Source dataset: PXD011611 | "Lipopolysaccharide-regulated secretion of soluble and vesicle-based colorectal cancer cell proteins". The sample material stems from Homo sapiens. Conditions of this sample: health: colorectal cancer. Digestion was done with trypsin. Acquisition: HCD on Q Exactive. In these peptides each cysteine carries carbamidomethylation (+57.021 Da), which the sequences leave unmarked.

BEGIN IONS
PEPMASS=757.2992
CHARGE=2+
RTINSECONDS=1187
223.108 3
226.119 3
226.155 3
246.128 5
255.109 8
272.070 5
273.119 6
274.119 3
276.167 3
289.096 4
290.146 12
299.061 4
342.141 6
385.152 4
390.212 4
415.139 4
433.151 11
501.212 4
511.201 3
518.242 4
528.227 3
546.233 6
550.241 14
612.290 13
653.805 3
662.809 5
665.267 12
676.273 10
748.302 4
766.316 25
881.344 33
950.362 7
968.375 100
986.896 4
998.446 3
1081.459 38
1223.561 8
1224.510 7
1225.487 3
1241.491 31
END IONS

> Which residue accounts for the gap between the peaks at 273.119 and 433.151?
Observed difference: 160.032. Matching residue: cysteine (C) with carbamidomethylation. Residue mass: 160.031.

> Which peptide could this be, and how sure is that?
1) GSQCLSDTDCNTR [0.90]

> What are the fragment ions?
968.375 -> y8 | 1081.459 -> y9 | 881.344 -> y7 | 1241.491 -> y10 | 766.316 -> y6 | 550.241 -> y4 | 665.267 -> y5 | 433.151 -> b4 | 676.273 -> y11-H2O^2 | 255.109 -> b3-H2O | 950.362 -> y8-H2O | 273.119 -> b3 | 546.233 -> b5 | 289.096 -> int QC | 390.212 -> y3 | 518.242 -> a5 | 415.139 -> b4-H2O | 528.227 -> b5-H2O | 276.167 -> y2

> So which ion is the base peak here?
The identity of the m/z 968.375 peak is y8: the last 8 residues (SDTDCNTR), charge 1+.